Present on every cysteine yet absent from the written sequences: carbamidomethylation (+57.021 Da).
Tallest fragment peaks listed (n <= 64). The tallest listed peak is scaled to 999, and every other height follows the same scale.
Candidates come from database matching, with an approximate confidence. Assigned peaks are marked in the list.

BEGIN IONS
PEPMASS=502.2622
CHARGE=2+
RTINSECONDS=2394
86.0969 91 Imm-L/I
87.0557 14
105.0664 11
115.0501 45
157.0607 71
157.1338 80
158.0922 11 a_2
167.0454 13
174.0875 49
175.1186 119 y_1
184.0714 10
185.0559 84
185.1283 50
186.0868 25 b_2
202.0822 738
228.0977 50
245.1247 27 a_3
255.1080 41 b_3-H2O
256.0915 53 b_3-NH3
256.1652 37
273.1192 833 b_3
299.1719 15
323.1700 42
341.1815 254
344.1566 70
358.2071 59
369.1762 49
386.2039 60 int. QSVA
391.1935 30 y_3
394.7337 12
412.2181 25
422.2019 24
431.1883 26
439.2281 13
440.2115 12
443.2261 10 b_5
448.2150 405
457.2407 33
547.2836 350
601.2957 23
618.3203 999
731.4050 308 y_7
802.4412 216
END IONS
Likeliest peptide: GQSVAGLSER
Confidence in the match: 70%
Competing matches: GQSVALGSER [20%]
The peaks leave doubt about the order of one residue pair.

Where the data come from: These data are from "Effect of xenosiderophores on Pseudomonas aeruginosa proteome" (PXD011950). This one is from Pseudomonas aeruginosa PAO1. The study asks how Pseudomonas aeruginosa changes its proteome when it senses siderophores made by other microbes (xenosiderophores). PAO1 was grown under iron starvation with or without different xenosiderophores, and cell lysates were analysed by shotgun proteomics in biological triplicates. Sample conditions: strain: PAO1; material: cell lysate; medium: iron-starvation medium. Protease used: trypsin. Instrument = Q Exactive.